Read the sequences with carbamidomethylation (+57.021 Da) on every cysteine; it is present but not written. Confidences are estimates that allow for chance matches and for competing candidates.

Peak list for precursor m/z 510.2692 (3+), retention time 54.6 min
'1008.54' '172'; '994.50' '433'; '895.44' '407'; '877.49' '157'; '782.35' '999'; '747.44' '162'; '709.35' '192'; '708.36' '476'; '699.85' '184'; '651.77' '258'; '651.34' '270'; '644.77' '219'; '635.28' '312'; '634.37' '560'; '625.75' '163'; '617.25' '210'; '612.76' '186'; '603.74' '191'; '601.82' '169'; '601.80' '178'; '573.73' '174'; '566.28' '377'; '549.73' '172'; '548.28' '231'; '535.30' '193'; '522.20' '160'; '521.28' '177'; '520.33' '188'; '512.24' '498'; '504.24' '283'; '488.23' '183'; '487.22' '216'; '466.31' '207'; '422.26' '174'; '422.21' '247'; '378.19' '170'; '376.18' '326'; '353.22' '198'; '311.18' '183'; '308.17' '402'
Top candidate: LNVAHVLFMQDNK
Estimated probability: 99%
Chemical formula: C68H109N19O19S | Calculated monoisotopic mass: 1527.7868 Da | Mass error: -0.7 ppm | Matched intensity: 55% | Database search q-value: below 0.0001 | Observed mass: 1527.786 Da | Order not shown by the fragments: D11-K13
Fragment annotation:
'1008.54' '172' "b9-NH3"; '994.50' '433' "y8"; '895.44' '407' "y7"; '877.49' '157' "b8-NH3"; '782.35' '999' "y6"; '747.44' '162' "b7"; '709.35' '192' "?"; '708.36' '476' "y12²⁺"; '699.85' '184' "y12-NH3²⁺"; '651.77' '258' "?"; '651.34' '270' "y11²⁺"; '644.77' '219' "?"; '635.28' '312' "y5"; '634.37' '560' "b6"; '625.75' '163' "?"; '617.25' '210' "?"; '612.76' '186' "?"; '603.74' '191' "?"; '601.82' '169' "?"; '601.80' '178' "y10²⁺"; '573.73' '174' "?"; '566.28' '377' "y9²⁺"; '549.73' '172' "?"; '548.28' '231' "?"; '535.30' '193' "b5"; '522.20' '160' "int. FMQD"; '521.28' '177' "?"; '520.33' '188' "?"; '512.24' '498' "?"; '504.24' '283' "y4"; '488.23' '183' "?"; '487.22' '216' "y4-NH3"; '466.31' '207' "?"; '422.26' '174' "?"; '422.21' '247' "?"; '378.19' '170' "?"; '376.18' '326' "y3"; '353.22' '198' "?"; '311.18' '183' "?"; '308.17' '402' "?"

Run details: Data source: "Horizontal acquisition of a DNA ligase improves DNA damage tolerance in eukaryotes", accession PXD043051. Organism: Adineta vaga. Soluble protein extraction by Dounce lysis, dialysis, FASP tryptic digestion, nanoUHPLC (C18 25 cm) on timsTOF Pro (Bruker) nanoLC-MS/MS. Recorded for this sample: material: whole animal soluble protein extract. Proteins were proteolysed with trypsin. Measurements were performed with timsTOF Pro as the instrument.